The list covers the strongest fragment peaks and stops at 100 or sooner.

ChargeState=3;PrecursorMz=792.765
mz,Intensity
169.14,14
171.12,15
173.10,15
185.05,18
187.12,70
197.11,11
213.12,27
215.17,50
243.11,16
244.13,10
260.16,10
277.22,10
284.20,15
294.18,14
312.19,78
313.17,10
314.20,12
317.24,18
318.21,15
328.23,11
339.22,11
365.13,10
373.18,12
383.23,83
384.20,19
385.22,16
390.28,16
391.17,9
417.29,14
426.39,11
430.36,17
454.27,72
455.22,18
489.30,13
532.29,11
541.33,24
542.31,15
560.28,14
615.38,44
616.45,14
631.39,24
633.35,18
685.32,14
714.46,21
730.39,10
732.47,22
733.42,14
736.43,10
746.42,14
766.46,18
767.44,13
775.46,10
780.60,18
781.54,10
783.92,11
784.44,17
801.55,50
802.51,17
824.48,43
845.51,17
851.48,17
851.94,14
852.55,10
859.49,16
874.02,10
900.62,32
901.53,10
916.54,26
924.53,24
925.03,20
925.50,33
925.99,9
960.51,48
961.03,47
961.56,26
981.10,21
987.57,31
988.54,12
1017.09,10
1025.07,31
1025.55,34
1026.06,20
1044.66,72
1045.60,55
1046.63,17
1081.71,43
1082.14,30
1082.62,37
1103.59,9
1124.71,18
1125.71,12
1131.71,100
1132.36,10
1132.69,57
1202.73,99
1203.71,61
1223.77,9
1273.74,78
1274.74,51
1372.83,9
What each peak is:
780.60  y7
1124.71  y10 +SEK
1223.77  y11 +V
736.43  y13++ +FT
851.48  y15++ +DD
925.03  y16++ +F
960.51  y17++ +A
1025.07  y18++ +E
1081.71  y19++ +L
215.17  b2 +TL
328.23  b3 +L
197.11  b2-H2O
987.57  b18-H2O++
187.12  a2
781.54  y7 isotope
1125.71  y10 isotope
Candidate: TLLEAFDDFTVSEKPIGKPLR
Confidence: confident
Formula: C109H174N26O33
Calculated mass: 2375.2737 Da
Cleavages seen: 9 of 20
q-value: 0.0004
Source protein: Elongation factor 1-alpha (tuf, A9A3J8)
Protein positions: 213-233
Species: Nitrosopumilus maritimus
Precursor neutral mass: 2375.273 Da
Residues the ladder does not order: T1-L2, F9-T10, S12-K14, P15-R21

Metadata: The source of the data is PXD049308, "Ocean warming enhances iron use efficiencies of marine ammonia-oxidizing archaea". In terms of species, the sample is from Nitrosopumilus maritimus SCM1. Conditions of this sample: strain: SCM1; material: whole cells; medium: trace metal clean medium with 1 mM ammonia. The peptides come from proteins digested with trypsin. The instrument used was Orbitrap Fusion. Fragment tolerance: 0.5 m/z.